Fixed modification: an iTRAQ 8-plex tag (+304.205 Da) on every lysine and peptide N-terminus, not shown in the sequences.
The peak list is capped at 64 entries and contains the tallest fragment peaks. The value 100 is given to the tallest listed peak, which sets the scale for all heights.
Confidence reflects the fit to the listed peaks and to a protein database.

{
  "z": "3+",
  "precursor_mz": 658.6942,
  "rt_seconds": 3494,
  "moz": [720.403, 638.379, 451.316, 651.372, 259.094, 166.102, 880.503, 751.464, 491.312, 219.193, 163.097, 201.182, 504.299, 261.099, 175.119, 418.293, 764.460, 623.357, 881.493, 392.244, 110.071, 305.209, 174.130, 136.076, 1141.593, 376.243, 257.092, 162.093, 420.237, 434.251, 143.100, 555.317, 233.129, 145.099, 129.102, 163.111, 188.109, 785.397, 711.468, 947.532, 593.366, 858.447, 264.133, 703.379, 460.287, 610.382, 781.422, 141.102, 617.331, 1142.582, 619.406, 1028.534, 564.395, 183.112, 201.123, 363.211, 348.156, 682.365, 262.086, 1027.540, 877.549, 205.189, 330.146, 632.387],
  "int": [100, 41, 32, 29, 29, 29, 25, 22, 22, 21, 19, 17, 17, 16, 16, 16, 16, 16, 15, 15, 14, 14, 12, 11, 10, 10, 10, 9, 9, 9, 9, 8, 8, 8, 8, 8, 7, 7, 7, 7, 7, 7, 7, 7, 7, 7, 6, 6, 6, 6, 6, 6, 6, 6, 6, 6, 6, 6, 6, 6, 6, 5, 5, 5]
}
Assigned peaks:
- 175.119: y1 +R
- 460.287: y4 +SVV
- 623.357: y5 +Y
- 720.403: y6 +P
- 947.532: y8 +NI
- 392.244: b1 +S
- 491.312: b2 +V
- 638.379: b3 +F
- 751.464: b4 +L
- 880.503: b5 +E
- 1027.540: b6 +M(+15.99)
- 1141.593: b7 +N
- 703.379: y6-NH3
- 610.382: a3
- 330.146: int. PYS-H2O
- 348.156: int. PYS
- 136.076: imm(Y)
- 305.209: intact tag
- 1028.534: b6 isotope
Top candidate: SVFLEM(+15.99)NIPYSVVR, 99%
Modified residues: oxidation on M6 | Formula: C83[13C]7H144N21[15N]O25S | Backbone bonds with an ion: 11 of 13 | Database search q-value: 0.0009 | Source protein: Complement C5 (C5, F1MY85) | Residues: 822-835

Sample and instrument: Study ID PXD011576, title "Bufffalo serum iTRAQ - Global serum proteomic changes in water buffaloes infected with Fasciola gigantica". Sample from Bos taurus. Conditions of this sample: material: serum; extract: abundant protein depletion (ProteoMiner), tryptic peptides. Protease: trypsin. Acquisition details: instrument LTQ Orbitrap, fragmentation HCD.